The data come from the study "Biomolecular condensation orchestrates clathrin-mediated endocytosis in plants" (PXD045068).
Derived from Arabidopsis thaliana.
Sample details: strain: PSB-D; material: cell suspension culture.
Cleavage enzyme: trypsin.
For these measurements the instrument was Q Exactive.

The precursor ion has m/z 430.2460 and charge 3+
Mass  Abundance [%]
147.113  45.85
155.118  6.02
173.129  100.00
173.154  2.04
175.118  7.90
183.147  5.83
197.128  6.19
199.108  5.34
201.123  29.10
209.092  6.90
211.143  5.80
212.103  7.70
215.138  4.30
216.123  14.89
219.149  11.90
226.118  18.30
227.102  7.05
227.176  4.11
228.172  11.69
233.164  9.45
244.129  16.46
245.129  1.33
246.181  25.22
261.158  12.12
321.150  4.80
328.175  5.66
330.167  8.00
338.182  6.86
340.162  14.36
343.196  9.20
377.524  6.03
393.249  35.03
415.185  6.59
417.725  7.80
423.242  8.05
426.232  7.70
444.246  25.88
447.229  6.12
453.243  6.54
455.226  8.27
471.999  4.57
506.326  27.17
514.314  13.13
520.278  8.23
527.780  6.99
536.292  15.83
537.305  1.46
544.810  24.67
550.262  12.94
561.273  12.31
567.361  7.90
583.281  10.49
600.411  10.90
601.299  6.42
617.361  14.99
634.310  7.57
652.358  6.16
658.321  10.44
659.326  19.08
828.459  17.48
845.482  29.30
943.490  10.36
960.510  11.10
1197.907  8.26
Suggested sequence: TVKDPNQLFVK [0.99]
Modified residues: none
Mass error: -1.9 ppm
Measured neutral mass: 1287.716 Da
Labelled peaks: 147.113 is y1, 246.181 is y2, 393.249 is y3, 197.128 is y3^2, 506.326 is y4, 845.482 is y7, 423.242 is y7^2, 960.510 is y8, 544.810 is y9^2, 201.123 is b2, 444.246 is b4, 328.175 is b6^2, 228.172 is y2-H2O, 617.361 is y5-NH3, 828.459 is y7-NH3, 943.490 is y8-NH3, 536.292 is y9-NH3^2, 426.232 is b4-H2O, 173.129 is a2, 212.103 is int(PN), 233.164 is int(LF-CO), 244.129 is int(KD), 261.158 is int(LF), 340.162 is int(PNQ), 343.196 is int(VKD), 453.243 is int(PNQL), 455.226 is int(KDPN)